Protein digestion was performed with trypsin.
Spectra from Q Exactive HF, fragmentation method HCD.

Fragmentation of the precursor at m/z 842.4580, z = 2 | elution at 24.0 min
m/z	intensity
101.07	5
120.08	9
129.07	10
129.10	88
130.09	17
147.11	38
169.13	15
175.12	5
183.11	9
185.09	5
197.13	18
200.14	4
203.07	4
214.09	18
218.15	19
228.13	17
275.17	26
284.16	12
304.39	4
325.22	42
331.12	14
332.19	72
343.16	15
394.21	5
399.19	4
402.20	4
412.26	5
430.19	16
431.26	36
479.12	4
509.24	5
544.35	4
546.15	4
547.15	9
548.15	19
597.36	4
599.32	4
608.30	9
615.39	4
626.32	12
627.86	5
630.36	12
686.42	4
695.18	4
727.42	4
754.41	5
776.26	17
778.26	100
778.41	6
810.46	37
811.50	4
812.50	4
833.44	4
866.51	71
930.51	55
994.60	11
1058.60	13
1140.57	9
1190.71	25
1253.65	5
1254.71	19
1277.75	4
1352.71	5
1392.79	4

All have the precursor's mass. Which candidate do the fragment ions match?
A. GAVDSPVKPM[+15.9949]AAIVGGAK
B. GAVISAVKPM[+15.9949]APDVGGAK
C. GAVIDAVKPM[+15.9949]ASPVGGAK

The answer is A. How many b and y ions does each candidate match? 22 for A, 10 for B and 9 for C.

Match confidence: very strong
Assigned peaks: 147.11 [y(1)]; 218.15 [y(2)]; 275.17 [y(3)]; 332.19 [y(4)]; 431.26 [y(5)]; 544.35 [y(6)]; 615.39 [y(7)]; 686.42 [y(8)]; 833.44 [y(9)]; 930.51 [y(10)]; 1058.60 [y(11)]; 1254.71 [y(13)]; 627.86 [y(13)(2+)]; 129.07 [b(2)]; 228.13 [b(3)]; 343.16 [b(4)]; 430.19 [b(5)]; 626.32 [b(7)]; 754.41 [b(8)]; 1140.57 [b(12)]; 1253.65 [b(13)]; 1352.71 [b(14)]; 129.10 [y(1)-H2O]; 130.09 [y(1)-NH3]; 866.51 [y(10)-CH4SO]; 994.60 [y(11)-CH4SO]; 1277.75 [y(14)-CH4SO]; 1392.79 [y(15)-CH4SO]; 509.24 [b(6)-H2O]; 608.30 [b(7)-H2O]; 101.07 [a(2)]; 200.14 [a(3)]; 402.20 [a(5)]; 810.46 [prec-CH4SO(2+)]; 169.13 [int. PV-CO]; 185.09 [int. SP]; 197.13 [int. PV]; 203.07 [int. DS]; 284.16 [int. SPV]; 325.22 [int. PVK]; 399.19 [int. VDSP]; 412.26 [int. SPVK]; 599.32 [int. PM[+15.9949]AAIV]